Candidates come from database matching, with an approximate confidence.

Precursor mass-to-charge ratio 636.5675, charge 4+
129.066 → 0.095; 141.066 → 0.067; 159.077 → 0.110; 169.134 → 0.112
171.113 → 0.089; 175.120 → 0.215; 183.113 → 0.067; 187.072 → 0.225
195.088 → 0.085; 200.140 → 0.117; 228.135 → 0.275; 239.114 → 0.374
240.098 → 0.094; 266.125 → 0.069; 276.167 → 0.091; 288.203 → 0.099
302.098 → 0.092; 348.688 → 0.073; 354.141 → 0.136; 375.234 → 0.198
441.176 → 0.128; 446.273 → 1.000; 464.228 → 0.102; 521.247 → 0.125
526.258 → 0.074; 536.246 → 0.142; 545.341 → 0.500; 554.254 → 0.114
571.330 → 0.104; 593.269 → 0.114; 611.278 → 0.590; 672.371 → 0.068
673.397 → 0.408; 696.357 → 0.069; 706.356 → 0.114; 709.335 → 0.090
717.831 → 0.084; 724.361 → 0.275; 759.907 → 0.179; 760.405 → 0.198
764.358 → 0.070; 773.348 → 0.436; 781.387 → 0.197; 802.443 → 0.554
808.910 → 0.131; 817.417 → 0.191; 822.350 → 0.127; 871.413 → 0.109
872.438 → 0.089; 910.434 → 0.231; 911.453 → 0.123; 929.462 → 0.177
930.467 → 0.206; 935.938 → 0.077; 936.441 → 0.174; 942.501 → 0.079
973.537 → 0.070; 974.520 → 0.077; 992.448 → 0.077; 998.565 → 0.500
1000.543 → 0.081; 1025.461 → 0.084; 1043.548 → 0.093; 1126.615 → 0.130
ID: THDSIGLGEDGPTHQPVEQVASLR [near certain, 99%]
Modifications: none
Monoisotopic mass: 2542.2412 Da
Precursor error: -0.1 ppm
Explained intensity: 78%
Bonds covered: 18 of 23
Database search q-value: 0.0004
Protein: Transketolase 1 (tktA, P27302)
Protein positions: 460-483
Organism: Escherichia coli
Measured neutral mass: 2542.241 Da
Order not shown by the fragments: T1-H2, G11-H14, P16-V17
Annotated peaks: 141.066 is internal AS-H2O, 159.077 is internal AS, 171.113 is internal IG, 175.120 is y1, 187.072 is internal GE, 200.140 is internal QV-CO, 228.135 is internal QV, 239.114 is b2, 266.125 is internal HQ, 288.203 is y2, 302.098 is internal GED, 354.141 is b3, 375.234 is y3, 441.176 is b4, 446.273 is y4, 464.228 is internal PTHQ, 536.246 is b5-H2O, 545.341 is y5, 554.254 is b5, 593.269 is b6-H2O, 611.278 is b6, 673.397 is y6, 706.356 is b7-H2O, 724.361 is b7, 759.907 is y14++, 760.405 is y14++ iso1, 764.358 is b15-H2O++, 773.348 is b15++, 781.387 is b8, 802.443 is y7, 808.910 is y15-NH3++, 817.417 is y15++, 871.413 is b17++, 910.434 is b9, 935.938 is b18++, 998.565 is y9, 1025.461 is b10, 1043.548 is y20-NH3++, 1126.615 is y10

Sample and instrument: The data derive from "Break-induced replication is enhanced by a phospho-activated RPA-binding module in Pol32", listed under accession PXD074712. Species in the dataset: Escherichia coli and Saccharomyces cerevisiae. The peptides come from proteins digested with trypsin. The peptide ions were fragmented by HCD; the mass spectrometer was Orbitrap Exploris 480.